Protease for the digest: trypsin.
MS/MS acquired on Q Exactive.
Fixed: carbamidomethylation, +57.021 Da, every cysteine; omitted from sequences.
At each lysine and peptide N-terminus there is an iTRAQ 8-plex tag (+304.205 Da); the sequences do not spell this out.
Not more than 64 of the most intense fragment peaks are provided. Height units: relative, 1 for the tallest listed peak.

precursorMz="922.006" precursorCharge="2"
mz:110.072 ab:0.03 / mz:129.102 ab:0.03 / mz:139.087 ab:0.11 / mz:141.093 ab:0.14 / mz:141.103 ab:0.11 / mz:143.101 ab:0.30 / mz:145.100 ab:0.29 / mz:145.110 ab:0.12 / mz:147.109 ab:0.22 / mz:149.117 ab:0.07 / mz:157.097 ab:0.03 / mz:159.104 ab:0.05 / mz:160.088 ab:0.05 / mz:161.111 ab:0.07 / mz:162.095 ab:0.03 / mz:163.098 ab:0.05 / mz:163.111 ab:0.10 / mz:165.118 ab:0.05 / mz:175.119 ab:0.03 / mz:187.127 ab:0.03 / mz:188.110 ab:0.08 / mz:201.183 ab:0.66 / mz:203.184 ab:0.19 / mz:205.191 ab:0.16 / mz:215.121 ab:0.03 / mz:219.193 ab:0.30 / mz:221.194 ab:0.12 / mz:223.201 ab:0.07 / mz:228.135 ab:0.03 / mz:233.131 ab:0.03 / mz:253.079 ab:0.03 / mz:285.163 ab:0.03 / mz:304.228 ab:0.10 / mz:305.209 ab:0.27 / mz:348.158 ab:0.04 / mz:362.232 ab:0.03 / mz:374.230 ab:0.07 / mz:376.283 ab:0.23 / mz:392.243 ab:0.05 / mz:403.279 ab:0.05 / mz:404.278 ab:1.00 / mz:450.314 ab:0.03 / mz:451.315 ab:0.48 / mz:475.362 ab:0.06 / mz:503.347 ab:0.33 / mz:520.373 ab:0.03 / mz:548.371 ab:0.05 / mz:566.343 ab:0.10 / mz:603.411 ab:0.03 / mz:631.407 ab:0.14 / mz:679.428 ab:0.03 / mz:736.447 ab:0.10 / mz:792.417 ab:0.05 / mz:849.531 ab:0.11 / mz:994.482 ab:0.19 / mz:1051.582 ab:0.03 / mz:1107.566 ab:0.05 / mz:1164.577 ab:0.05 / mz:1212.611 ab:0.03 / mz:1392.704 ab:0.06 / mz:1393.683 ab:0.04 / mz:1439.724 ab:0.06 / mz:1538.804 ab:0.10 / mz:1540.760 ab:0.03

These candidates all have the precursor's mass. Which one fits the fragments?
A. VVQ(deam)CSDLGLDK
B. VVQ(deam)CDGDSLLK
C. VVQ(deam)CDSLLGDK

A fits best.

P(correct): 90%
Marked peaks:
  305.209 tag ion
  376.283 a1
  404.278 b1
  451.315 y1
  503.347 b2
  566.343 y2
  679.428 y3
  736.447 y4
  792.417 b4
  849.531 y5
  994.482 b6
  1051.582 y7
  1107.566 b7
  1164.577 b8
  1392.704 b10
  1439.724 y10